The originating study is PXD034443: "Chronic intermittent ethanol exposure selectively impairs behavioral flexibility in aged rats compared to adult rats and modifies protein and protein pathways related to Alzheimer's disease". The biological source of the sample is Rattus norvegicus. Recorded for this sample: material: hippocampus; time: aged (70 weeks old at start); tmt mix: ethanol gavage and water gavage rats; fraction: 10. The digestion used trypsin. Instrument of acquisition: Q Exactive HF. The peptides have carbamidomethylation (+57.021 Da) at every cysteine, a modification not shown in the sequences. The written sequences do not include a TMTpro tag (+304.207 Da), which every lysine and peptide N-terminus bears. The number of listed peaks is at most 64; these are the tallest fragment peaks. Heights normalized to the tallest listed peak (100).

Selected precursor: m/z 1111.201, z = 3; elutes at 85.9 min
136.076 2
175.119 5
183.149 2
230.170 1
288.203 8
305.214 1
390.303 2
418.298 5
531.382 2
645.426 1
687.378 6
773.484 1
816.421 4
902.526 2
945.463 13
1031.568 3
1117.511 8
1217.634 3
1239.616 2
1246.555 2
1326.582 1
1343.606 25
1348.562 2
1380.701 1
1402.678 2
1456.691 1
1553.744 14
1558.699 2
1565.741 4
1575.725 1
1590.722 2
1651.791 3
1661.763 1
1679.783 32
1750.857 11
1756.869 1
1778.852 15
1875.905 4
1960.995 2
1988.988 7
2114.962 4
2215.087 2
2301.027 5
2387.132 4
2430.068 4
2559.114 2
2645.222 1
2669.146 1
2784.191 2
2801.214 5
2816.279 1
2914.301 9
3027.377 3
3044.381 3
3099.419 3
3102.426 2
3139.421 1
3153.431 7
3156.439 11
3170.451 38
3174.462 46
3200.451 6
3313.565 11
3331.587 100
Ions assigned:
mz,ion
3331.587,p
1679.783,b11
1343.606,y12
1778.852,b12
1553.744,y14
945.463,y8
1750.857,a12
2914.301,y25
1117.511,y10
288.203,y2
1988.988,b14
687.378,y6
175.119,y1
2801.214,y24
418.298,b1
2301.027,y20
1565.741,b10
2387.132,b18
1875.905,b13
2430.068,y21
816.421,y7
3027.377,b24-NH3
1651.791,a11
3044.381,b24
1031.568,b6
902.526,b5
1960.995,a14
531.382,b2
136.076,immonium Y
1246.555,y11
2215.087,b16
2559.114,y22
390.303,a1
1402.678,b9
2784.191,y24-NH3
1239.616,b8
2669.146,y23-H2O
645.426,b3
773.484,b4
305.214,intact tag
1661.763,b11-H2O
2816.279,b22
2645.222,b20
1326.582,y12-NH3
1456.691,y13
Ranked matches:
1. LLNQEEGEYYNVPIPEGDEEGNVELR plus a sodium ion in place of a proton (+21.982 Da), site not determined (highly likely, 90%)
Protein match: Protein kinase C alpha type (Prkca, P05696)
Location: 277-302
Protein's organism: Rattus norvegicus
Precursor neutral mass: 3330.581 Da